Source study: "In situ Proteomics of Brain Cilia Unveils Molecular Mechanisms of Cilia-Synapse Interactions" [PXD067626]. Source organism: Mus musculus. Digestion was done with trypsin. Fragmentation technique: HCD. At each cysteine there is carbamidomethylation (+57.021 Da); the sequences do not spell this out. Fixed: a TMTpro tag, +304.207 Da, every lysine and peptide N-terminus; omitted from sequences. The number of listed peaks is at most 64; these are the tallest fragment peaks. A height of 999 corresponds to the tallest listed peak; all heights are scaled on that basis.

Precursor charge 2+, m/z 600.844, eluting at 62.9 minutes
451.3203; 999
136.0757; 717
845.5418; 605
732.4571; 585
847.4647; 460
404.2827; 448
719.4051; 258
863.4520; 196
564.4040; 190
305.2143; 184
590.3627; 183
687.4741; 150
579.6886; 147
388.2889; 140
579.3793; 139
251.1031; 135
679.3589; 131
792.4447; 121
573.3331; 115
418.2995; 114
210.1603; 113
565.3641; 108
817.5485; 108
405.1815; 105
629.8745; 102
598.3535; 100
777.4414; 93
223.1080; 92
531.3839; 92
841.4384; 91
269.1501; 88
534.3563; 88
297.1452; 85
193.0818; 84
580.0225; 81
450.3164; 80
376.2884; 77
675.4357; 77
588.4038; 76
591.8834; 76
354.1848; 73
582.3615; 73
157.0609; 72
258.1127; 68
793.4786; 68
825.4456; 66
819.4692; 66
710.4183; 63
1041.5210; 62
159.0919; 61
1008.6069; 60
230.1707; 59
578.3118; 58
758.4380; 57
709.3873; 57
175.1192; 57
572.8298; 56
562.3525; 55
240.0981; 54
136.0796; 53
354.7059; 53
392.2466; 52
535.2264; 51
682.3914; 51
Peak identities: 136.0757 [Imm-Y], 845.5418 [b6], 732.4571 [b5], 305.2143 [cleaved tag], 418.2995 [b1], 817.5485 [a6], 531.3839 [b2], 193.0818 [y2], 675.4357 [b4], 588.4038 [b3], 1008.6069 [b7]
Putative peptide: ILGSGIYSS - almost certain
Modified residues: only the fixed ones
Formula: C48[13C]7H90N10[15N]2O17
Calculated monoisotopic mass: 1199.6722 Da
Bonds covered: 7 of 8
Neutral mass: 1199.673 Da
Stretches of unproven order: none